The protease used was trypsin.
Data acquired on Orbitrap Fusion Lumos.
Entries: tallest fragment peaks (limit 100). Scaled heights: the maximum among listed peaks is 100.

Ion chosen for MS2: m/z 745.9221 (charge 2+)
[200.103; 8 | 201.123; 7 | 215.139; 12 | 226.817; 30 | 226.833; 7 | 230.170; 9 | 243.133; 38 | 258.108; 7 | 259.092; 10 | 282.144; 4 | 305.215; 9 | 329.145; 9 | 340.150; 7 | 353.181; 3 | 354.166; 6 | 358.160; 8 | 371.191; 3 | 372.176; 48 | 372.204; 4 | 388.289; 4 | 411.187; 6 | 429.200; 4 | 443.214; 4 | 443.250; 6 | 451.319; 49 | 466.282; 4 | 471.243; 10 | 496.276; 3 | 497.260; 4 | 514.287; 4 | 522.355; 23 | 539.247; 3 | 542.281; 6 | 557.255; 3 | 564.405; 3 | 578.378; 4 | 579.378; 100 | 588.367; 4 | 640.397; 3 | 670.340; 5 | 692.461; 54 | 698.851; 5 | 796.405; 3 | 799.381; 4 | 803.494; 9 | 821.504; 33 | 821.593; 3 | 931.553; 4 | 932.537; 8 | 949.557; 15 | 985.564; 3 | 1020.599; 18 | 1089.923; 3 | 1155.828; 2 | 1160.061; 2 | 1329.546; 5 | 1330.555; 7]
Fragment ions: y1 (451.319), y2 (522.355), y3 (579.378), y4 (692.461), y5 (821.504), y6 (949.557), y7 (1020.599), b2 (243.133), b3 (372.176), b4 (471.243), b5 (542.281), b6 (670.340), b7 (799.381), y5-H2O (803.494), y6-H2O (931.553), y6-NH3 (932.537), y6-H2O++ (466.282), b3-H2O (354.166), a2 (215.139), a4 (443.250), a5 (514.287), internal AQ (200.103), internal QE (258.108), internal EE (259.092), internal AQE (329.145), internal EEV-H2O (340.150), internal QEL-H2O (353.181), internal EEV (358.160), internal QEL (371.191), internal EEVA (429.200), cleaved tag (305.215)
Assignment: LEEVAQELGAK(tmtpro)
Confidence in the match: 99%
Precursor mass error: -1.1 ppm | Explained intensity: 80% | Cleavages seen: 9 of 10 | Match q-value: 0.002 | Taxon: Bdellovibrio bacteriovorus | Measured neutral mass: 1489.830 Da | Order not shown by the fragments: L1-E2